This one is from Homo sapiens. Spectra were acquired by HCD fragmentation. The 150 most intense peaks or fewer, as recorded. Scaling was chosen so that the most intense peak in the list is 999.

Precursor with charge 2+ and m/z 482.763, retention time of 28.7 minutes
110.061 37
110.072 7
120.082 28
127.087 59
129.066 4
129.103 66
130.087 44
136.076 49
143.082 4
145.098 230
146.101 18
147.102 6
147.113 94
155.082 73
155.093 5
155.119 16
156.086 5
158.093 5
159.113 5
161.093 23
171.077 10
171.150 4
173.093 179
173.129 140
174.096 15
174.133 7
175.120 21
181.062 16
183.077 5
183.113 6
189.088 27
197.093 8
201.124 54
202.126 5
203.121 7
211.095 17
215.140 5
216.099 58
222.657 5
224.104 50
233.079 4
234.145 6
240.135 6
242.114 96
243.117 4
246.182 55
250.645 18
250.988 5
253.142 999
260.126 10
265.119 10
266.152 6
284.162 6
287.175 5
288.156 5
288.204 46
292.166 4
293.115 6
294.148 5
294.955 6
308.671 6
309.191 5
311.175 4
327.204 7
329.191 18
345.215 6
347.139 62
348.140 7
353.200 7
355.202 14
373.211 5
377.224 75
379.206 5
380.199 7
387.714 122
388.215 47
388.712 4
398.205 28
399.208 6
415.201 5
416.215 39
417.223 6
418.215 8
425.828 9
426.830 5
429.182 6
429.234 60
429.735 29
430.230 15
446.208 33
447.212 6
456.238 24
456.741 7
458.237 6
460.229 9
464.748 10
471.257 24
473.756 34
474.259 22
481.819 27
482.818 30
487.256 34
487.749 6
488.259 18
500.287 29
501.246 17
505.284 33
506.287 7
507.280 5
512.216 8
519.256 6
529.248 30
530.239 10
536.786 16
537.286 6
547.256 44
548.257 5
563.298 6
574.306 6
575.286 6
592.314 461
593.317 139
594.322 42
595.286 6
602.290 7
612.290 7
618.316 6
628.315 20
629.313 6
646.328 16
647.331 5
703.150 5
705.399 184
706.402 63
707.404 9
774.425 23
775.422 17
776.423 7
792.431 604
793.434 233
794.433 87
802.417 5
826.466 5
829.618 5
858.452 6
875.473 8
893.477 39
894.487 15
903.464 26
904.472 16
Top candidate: ATSISQMVK, almost certain, 99%
Molecular formula: C40H73N11O14S
Calculated mass: 963.5059 Da
Matched intensity: 79%
Backbone bonds with an ion: 8 of 8
From protein: Integrin-linked kinase-associated serine/threonine phosphatase 2C (ILKAP, Q9H0C8)
Location: 63-71
Protein's organism: Homo sapiens
Ion assignments:
mz,ion
129.103,y(1)-H2O
130.087,y(1)-NH3
145.098,a(2)
146.101,a(2) 13C
147.113,y(1)
155.082,b(2)-H2O
156.086,b(2)-H2O 13C
161.093,int TS-CO
171.077,int TS-H2O
173.093,b(2)
173.129,int SI-CO
174.096,b(2) 13C
174.133,int SI-CO 13C
183.113,int SI-H2O
189.088,int TS
201.124,int SI
202.126,int SI 13C
216.099,int SQ
242.114,b(3)-H2O
243.117,b(3)-H2O 13C
246.182,y(2)
253.142,y(4)++
260.126,b(3)
288.156,int SIS
345.215,a(4)
347.139,int SQM
348.140,int SQM 13C
353.200,y(6)++
355.202,b(4)-H2O
373.211,b(4)
377.224,y(3)
387.714,y(7)-H2O++
388.215,y(7)-H2O++ 13C
416.215,int SISQ
446.208,int SQMV
447.212,int SQMV 13C
473.756,parent-H2O++
474.259,parent-H2O++ 13C
505.284,y(4)
506.287,y(4) 13C
574.306,y(5)-H2O
575.286,y(5)-NH3
592.314,y(5)
593.317,y(5) 13C
594.322,y(5) 13C2
705.399,y(6)
706.402,y(6) 13C
707.404,y(6) 13C2
774.425,y(7)-H2O
792.431,y(7)
793.434,y(7) 13C
794.433,y(7) 13C2
875.473,y(8)-H2O
893.477,y(8)
894.487,y(8) 13C